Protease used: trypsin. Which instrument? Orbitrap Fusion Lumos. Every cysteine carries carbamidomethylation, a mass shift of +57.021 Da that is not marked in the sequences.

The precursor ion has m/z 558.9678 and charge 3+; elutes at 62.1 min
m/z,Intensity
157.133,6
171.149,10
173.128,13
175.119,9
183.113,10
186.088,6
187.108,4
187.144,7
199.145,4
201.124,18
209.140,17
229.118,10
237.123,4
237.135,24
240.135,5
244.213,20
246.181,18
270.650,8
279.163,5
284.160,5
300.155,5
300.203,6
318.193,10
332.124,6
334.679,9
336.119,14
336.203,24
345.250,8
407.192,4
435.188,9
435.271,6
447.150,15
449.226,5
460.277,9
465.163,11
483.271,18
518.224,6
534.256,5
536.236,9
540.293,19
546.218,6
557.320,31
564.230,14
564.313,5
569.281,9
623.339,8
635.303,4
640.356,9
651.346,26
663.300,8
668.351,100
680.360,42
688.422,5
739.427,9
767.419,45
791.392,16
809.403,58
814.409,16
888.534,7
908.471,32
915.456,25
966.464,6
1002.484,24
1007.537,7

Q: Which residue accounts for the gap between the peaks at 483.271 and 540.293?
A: Difference 57.022, in line with glycine (G) (residue mass 57.021).

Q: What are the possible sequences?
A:
- HVVFGQVVEGYDVVK - 99%

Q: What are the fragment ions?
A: 668.351 = b6, 809.403 = y7, 767.419 = b7, 680.360 = y6, 908.471 = y8, 237.135 = b2, 336.203 = b3, 540.293 = b5, 201.124 = int. VE-28, 483.271 = b4, 246.181 = y2, 209.140 = a2, 791.392 = y7-18, 336.119 = int. GYD, 173.128 = y3^2, 465.163 = int. EGYD, 229.118 = int. VE, 318.193 = b3-18, 171.149 = int. VV-28, 640.356 = a6, 435.188 = int. GYDV, 460.277 = y4, 739.427 = a7, 334.679 = b6^2, 270.650 = b5^2, 345.250 = y3, 623.339 = y5, 1007.537 = y9, 186.088 = int. GQ, 199.145 = int. VV

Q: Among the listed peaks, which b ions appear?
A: b2, b3, b4, b5, b6 and b7.

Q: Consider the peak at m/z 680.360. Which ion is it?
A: The peak at m/z 680.360 is assigned to y6, which represents the last 6 residues (GYDVVK), charge 1+.